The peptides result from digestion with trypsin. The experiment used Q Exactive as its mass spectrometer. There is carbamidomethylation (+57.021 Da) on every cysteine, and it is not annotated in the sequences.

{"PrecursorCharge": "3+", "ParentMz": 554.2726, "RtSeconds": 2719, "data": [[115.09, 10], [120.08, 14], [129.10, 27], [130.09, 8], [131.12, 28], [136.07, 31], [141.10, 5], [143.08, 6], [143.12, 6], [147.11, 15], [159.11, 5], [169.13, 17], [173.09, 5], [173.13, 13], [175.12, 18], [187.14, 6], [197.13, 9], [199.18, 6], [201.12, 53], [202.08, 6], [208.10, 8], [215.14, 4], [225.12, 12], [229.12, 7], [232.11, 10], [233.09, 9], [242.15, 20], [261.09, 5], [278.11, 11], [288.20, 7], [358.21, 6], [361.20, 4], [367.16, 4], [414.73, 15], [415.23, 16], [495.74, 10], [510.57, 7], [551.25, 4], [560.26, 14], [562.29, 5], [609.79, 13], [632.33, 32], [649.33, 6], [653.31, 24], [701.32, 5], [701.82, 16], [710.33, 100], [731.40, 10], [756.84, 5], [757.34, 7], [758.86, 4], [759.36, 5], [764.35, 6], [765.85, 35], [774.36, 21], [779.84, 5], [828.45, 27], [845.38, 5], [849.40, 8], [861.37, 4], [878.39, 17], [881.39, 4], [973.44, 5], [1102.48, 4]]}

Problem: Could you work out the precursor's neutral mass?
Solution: It is 1659.796 Da, since (m/z − 1.00728) × 3 gives that value.

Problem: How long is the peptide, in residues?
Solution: The peptide has 13 residues.

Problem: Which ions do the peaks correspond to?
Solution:
175.12 y1
225.12 b2-NH3
242.15 b2
361.20 y2
495.74 y7 2+
551.25 y8-H2O 2+
560.26 y8 2+
609.79 y9 2+
653.31 y10 2+
701.32 y11-H2O 2+
701.82 y11-NH3 2+
710.33 y11 2+
765.85 y12-NH3 2+
774.36 y12 2+
845.38 y6-NH3
973.44 y7-NH3
1102.48 y8-NH3

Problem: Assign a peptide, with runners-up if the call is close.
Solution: LQNSVEQEESRWR (prob. 0.99)

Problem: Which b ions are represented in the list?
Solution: b2.

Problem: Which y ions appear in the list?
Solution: y1, y2, y7, y8, y9, y10, y11 and y12.

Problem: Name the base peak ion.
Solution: The ion y11 2+ gives the peak at m/z 710.33; it corresponds to the last 11 residues (NSVEQEESRWR), charge 2+.